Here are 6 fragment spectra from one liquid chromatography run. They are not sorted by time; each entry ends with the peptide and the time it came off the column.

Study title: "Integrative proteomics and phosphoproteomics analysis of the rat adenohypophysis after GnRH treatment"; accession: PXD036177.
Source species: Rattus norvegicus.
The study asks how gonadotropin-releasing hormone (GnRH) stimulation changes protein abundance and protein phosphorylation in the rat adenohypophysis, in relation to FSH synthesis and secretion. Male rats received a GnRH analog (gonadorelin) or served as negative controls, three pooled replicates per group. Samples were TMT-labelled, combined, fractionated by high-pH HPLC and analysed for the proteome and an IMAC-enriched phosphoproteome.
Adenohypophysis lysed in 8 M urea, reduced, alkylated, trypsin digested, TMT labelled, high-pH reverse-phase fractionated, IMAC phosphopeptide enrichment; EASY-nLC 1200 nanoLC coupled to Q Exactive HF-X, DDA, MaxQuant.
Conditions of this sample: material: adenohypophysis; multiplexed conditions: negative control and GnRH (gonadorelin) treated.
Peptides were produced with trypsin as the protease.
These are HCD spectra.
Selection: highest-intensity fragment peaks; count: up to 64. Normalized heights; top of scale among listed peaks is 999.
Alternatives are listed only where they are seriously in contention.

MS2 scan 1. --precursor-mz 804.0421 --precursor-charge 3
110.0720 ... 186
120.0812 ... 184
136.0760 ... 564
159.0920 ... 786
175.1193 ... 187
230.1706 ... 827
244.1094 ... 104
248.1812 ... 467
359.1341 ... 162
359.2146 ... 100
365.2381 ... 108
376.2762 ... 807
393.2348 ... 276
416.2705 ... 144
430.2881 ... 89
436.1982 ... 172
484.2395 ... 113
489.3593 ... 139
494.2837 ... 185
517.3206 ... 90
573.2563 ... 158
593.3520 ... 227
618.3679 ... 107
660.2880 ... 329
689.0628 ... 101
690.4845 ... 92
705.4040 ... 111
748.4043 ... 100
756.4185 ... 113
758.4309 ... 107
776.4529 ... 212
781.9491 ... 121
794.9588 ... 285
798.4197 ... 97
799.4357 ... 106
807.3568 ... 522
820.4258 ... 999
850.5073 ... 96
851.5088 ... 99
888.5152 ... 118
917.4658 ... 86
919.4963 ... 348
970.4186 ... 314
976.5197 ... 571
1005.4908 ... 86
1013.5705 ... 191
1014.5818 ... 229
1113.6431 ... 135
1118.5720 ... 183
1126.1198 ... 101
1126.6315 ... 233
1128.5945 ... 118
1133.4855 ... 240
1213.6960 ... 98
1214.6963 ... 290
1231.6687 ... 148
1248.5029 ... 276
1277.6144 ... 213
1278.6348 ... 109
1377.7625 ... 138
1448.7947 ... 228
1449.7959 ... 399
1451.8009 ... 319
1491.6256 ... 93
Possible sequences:
1) [TMT6plex]-SLSTSDVGWDYYFSHTC[Carbamidomethyl]R, 99%
Annotation:
| m/z | ion |
|---|---|
| 110.0720 | immonium H |
| 120.0812 | immonium F |
| 136.0760 | immonium Y |
| 159.0920 | immonium W |
| 175.1193 | y1 |
| 230.1706 | whole tag |
| 244.1094 | GW internal |
| 359.1341 | GWD internal |
| 430.2881 | b2 |
| 436.1982 | y3 |
| 517.3206 | b3 |
| 573.2563 | y4 |
| 618.3679 | b4 |
| 660.2880 | y5 |
| 705.4040 | b5 |
| 807.3568 | y6 |
| 820.4258 | b6 |
| 919.4963 | b7 |
| 970.4186 | y7 |
| 976.5197 | b8 |
| 1133.4855 | y8 |
| 1248.5029 | y9 |
| 1277.6144 | b10 |
| 1491.6256 | y11 |
RT: 45.5 min

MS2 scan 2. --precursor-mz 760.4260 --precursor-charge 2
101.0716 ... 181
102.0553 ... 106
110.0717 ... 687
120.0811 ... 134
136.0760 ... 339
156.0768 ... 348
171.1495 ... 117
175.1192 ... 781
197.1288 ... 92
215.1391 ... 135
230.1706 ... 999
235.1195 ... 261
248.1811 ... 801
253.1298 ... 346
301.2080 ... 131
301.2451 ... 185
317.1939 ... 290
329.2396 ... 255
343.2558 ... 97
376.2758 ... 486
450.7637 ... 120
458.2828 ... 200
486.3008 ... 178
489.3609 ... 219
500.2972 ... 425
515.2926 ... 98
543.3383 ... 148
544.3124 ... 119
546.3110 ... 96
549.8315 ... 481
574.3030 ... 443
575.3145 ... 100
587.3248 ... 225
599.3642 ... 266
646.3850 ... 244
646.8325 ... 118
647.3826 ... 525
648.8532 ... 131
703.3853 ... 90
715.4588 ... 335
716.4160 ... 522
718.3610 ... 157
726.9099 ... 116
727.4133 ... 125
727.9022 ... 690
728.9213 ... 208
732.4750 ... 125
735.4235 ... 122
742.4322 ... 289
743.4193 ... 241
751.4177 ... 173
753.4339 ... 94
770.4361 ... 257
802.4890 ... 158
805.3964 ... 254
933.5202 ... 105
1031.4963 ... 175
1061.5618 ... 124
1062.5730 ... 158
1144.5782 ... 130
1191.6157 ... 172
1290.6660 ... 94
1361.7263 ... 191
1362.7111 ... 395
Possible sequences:
1) [TMT6plex]-VEEMSPELK[TMT6plex], 99%
Annotation:
| m/z | ion |
|---|---|
| 102.0553 | immonium E |
| 230.1706 | whole tag |
| 301.2451 | a1 |
| 329.2396 | b1 |
| 376.2758 | y1 |
| 458.2828 | b2 |
| 489.3609 | y2 |
| 587.3248 | b3 |
| 715.4588 | y4 |
| 718.3610 | b4 |
| 751.4177 | prec-H2O(2+) |
| 802.4890 | y5 |
| 805.3964 | b5 |
| 1031.4963 | b7 |
| 1062.5730 | y7 |
| 1144.5782 | b8 |
| 1191.6157 | y8 |
RT: 35.4 min

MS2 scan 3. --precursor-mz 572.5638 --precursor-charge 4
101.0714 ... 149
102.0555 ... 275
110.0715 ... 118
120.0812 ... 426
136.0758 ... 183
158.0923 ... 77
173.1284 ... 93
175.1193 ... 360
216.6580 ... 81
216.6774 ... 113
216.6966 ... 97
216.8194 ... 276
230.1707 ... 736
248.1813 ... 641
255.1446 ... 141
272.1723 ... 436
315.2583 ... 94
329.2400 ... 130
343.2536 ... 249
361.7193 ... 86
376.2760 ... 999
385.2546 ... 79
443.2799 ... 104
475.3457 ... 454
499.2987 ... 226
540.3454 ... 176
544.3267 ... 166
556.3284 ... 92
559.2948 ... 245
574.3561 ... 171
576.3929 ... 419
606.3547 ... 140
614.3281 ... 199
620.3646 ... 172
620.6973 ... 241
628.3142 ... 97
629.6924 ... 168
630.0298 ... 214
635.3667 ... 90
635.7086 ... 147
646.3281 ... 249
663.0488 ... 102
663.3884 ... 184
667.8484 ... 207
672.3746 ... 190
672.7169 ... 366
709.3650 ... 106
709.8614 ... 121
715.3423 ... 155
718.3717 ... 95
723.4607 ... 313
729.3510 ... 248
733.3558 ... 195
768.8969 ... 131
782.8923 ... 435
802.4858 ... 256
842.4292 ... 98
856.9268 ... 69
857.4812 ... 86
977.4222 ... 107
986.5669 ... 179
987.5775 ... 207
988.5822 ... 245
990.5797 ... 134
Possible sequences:
1) [TMT6plex]-VDDSSEDK[TMT6plex]TEFTVK[TMT6plex], 99%
Annotation:
| m/z | ion |
|---|---|
| 102.0555 | immonium E |
| 120.0812 | immonium F |
| 230.1707 | whole tag |
| 329.2400 | b1 |
| 376.2760 | y1 |
| 475.3457 | y2 |
| 559.2948 | b3 |
| 576.3929 | y3 |
| 628.3142 | b4-H2O |
| 646.3281 | b4 |
| 667.8484 | b8(2+) |
| 709.3650 | b9-H2O(2+) |
| 709.8614 | b9-NH3(2+) |
| 715.3423 | b5-H2O |
| 718.3717 | b9(2+) |
| 723.4607 | y4 |
| 733.3558 | b5 |
| 782.8923 | b10(2+) |
| 977.4222 | b7 |
RT: 33.5 min

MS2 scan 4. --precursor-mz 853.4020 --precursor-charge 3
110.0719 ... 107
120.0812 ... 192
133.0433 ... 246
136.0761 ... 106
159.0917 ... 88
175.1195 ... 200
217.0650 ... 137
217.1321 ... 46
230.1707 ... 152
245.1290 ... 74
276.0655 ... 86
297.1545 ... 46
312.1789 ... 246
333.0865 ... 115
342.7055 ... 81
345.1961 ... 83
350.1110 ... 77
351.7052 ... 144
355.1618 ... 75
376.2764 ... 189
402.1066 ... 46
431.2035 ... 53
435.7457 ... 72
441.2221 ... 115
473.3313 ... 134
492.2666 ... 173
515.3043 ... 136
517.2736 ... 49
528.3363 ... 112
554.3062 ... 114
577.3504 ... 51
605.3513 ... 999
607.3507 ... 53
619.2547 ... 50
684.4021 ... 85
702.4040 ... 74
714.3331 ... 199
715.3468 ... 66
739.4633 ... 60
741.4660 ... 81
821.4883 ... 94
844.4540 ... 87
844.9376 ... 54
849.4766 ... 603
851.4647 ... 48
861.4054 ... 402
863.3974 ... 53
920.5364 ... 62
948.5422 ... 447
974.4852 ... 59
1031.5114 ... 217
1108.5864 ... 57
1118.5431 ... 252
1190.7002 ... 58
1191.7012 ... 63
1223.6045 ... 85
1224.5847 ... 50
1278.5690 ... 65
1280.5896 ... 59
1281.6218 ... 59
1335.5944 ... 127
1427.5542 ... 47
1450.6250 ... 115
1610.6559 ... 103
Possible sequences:
1) [TMT6plex]-DFLPFVC[Carbamidomethyl]DGC[Carbamidomethyl]SGIFC[Carbamidomethyl]LEHR, 99%
Annotation:
| m/z | ion |
|---|---|
| 110.0719 | immonium H |
| 120.0812 | immonium F |
| 133.0433 | immonium C(cam) |
| 175.1195 | y1 |
| 217.1321 | PF-CO internal |
| 230.1707 | whole tag |
| 245.1290 | PF internal |
| 276.0655 | C[Carbamidomethyl]D internal |
| 312.1789 | y2 |
| 333.0865 | C[Carbamidomethyl]DG internal |
| 345.1961 | b1 |
| 431.2035 | y6(2+) |
| 441.2221 | y3 |
| 492.2666 | b2 |
| 554.3062 | y4 |
| 577.3504 | a3 |
| 605.3513 | b3 |
| 619.2547 | PFVC[Carbamidomethyl]D internal |
| 702.4040 | b4 |
| 714.3331 | y5 |
| 849.4766 | b5 |
| 861.4054 | y6 |
| 948.5422 | b6 |
| 974.4852 | y7 |
| 1031.5114 | y8 |
| 1118.5431 | y9 |
| 1223.6045 | b8 |
| 1278.5690 | y10 |
| 1335.5944 | y11 |
| 1450.6250 | y12 |
| 1610.6559 | y13 |
RT: 50.9 min

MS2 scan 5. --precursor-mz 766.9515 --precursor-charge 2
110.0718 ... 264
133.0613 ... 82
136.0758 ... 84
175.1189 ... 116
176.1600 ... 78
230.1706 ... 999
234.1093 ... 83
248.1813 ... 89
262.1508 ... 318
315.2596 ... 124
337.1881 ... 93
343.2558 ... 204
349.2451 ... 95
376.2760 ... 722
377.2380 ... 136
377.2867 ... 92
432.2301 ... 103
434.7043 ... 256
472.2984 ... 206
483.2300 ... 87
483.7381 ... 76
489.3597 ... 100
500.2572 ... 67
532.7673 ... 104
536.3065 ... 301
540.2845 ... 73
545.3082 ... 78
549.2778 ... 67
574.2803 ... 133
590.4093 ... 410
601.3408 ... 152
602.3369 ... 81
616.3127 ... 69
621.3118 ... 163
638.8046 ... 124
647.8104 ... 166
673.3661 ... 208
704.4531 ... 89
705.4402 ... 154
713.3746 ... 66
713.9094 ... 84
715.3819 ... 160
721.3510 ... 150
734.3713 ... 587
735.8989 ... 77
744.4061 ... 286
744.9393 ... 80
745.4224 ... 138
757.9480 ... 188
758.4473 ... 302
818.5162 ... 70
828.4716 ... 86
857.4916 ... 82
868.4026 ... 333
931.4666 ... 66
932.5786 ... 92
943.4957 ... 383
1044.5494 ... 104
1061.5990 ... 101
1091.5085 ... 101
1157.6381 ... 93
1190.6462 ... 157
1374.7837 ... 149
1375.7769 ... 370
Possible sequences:
1) [TMT6plex]-LEENIDTIK[TMT6plex], 99%
Annotation:
| m/z | ion |
|---|---|
| 230.1706 | whole tag |
| 315.2596 | a1 |
| 343.2558 | b1 |
| 376.2760 | y1 |
| 472.2984 | b2 |
| 489.3597 | y2 |
| 590.4093 | y3 |
| 601.3408 | b3 |
| 705.4402 | y4 |
| 715.3819 | b4 |
| 757.9480 | prec-H2O(2+) |
| 758.4473 | prec-NH3(2+) |
| 818.5162 | y5 |
| 828.4716 | b5 |
| 932.5786 | y6 |
| 943.4957 | b6 |
| 1044.5494 | b7 |
| 1061.5990 | y7 |
| 1157.6381 | b8 |
| 1190.6462 | y8 |
RT: 38.3 min

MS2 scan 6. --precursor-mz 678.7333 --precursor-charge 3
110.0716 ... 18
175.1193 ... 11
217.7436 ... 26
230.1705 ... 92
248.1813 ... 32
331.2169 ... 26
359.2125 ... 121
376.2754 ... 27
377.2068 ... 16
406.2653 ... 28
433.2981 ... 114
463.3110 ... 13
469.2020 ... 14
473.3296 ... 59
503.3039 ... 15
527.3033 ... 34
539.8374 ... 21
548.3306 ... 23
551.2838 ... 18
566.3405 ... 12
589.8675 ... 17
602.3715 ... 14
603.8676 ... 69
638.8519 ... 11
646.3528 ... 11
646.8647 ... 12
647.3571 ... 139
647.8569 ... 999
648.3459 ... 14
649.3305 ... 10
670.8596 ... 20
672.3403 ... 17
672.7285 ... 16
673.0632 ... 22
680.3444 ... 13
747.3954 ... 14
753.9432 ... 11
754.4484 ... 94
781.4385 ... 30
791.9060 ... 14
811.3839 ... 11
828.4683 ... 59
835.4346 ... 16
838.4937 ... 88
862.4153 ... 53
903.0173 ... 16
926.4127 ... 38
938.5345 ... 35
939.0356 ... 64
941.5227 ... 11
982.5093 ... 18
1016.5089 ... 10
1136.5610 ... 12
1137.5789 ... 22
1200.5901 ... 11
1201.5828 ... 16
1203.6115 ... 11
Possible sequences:
1) [TMT6plex]-EPAPPK[TMT6plex]QPEEPK[TMT6plex], 99%
Annotation:
| m/z | ion |
|---|---|
| 230.1705 | whole tag |
| 331.2169 | a1 |
| 359.2125 | b1 |
| 376.2754 | y1 |
| 473.3296 | y2 |
| 503.3039 | y9(3+) |
| 527.3033 | b3 |
| 539.8374 | b6(2+) |
| 602.3715 | y3 |
| 603.8676 | b7(2+) |
| 672.7285 | prec-H2O(3+) |
| 673.0632 | prec-NH3(3+) |
| 754.4484 | y9(2+) |
| 781.4385 | b10(2+) |
| 828.4683 | y5 |
| 838.4937 | y11(2+) |
RT: 22.2 min